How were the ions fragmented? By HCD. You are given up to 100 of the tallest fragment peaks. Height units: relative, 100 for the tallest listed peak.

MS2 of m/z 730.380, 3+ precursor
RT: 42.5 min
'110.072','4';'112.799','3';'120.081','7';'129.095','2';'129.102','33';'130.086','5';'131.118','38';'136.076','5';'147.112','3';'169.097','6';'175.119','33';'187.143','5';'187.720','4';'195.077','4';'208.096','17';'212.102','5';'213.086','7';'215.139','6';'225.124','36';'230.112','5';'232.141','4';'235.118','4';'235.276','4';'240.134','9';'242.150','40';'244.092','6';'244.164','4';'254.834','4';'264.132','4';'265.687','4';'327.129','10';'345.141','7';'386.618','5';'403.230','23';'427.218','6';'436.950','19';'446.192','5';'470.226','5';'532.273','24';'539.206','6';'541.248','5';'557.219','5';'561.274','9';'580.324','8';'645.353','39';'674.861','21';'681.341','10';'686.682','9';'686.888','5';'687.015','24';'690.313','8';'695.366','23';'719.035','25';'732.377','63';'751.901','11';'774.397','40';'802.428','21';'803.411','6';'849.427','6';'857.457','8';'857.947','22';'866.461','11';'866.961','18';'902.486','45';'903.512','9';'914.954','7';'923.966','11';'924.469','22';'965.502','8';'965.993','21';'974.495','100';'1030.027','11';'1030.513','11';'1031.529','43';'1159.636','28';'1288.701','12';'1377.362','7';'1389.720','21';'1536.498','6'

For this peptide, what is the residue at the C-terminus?
R, arginine.

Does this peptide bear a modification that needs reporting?
No reportable modification.

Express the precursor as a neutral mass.
The calculation (m/z − 1.00728) × 3 returns 2188.118 Da.

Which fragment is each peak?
[(175.119, "y1"), (403.230, "y3"), (532.273, "y4"), (645.353, "y5"), (774.397, "y6"), (902.486, "y7"), (1031.529, "y8"), (1159.636, "y9"), (580.324, "y9^2"), (1389.720, "y11"), (695.366, "y11^2"), (751.901, "y12^2"), (802.428, "y13^2"), (866.461, "y14^2"), (923.966, "y15^2"), (974.495, "y16^2"), (242.150, "b2"), (1030.513, "b9"), (857.457, "y14-18^2"), (857.947, "y14-17^2"), (914.954, "y15-18^2"), (965.502, "y16-18^2"), (965.993, "y16-17^2"), (1030.027, "y17-17^2"), (225.124, "b2-17"), (187.143, "int. TL-28"), (212.102, "int. QT-18"), (215.139, "int. TL"), (230.112, "int. QT"), (244.092, "int. DQ"), (327.129, "int. QTD-18"), (345.141, "int. QTD"), (866.961, "y14^2 isotope"), (924.469, "y15^2 isotope")]

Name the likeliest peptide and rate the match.
LQTDQTLTEKEKEIEVER
Match probability: 0.99

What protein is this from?
Guanylate-binding protein 1 (GBP1, P32455), residues 476 to 493.

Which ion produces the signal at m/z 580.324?
The peak at m/z 580.324 is assigned to y9^2, which represents the last 9 residues (KEKEIEVER), charge 2+.

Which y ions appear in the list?
y1, y3, y4, y5, y6, y7, y8, y9, y11, y12, y13, y14, y15 and y16.

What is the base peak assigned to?
m/z 974.495 is y16^2: the last 16 residues (TDQTLTEKEKEIEVER), charge 2+.